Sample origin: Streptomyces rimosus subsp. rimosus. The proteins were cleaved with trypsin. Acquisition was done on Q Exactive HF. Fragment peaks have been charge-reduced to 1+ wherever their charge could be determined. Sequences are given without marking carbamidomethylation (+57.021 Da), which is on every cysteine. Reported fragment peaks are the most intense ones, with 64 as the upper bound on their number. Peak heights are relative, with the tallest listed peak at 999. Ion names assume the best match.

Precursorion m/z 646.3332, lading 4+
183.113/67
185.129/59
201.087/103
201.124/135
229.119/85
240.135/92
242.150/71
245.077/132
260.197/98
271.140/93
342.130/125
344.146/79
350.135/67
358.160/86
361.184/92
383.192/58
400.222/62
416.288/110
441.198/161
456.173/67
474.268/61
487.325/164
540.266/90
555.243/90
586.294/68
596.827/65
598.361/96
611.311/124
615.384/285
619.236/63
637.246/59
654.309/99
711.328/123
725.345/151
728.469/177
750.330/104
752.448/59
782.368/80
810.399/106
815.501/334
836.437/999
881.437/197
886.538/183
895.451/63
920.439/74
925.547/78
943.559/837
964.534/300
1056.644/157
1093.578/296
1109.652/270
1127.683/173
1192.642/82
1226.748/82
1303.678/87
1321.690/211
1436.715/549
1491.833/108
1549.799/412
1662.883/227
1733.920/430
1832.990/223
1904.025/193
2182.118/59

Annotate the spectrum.
836.437: y7 | 1436.715: y12 | 1733.920: y15 | 1549.799: y13 | 964.534: y8 | 1093.578: y9 | 1662.883: y14 | 1832.990: y16 | 1321.690: y11 | 1904.025: y17 | 201.124: b2 | 245.077: internal ED | 750.330: b7 | 201.087: internal AE | 361.184: y3 | 1303.678: y11-18 | 358.160: internal LDE | 229.119: internal LD | 1192.642: y10 | 344.146: internal DEV | 920.439: b9 | 242.150: internal AVA | 183.113: b2-18 | 350.135: internal DYA | 596.827: y10^2+ | 474.268: y4 | 185.129: internal AL | 2182.118: y19 | 383.192: b4-18

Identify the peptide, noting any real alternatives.
ISAEDYAVALLDEVEKPQHIGER [firm, 99%]

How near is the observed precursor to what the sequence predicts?
The m/z calculates to 646.3329, so the error is +0.5 ppm.

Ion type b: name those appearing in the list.
b2, b7 and b9.

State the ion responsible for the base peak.
m/z 836.437 represents y7, namely the last 7 residues (PQHIGER), charge 1+.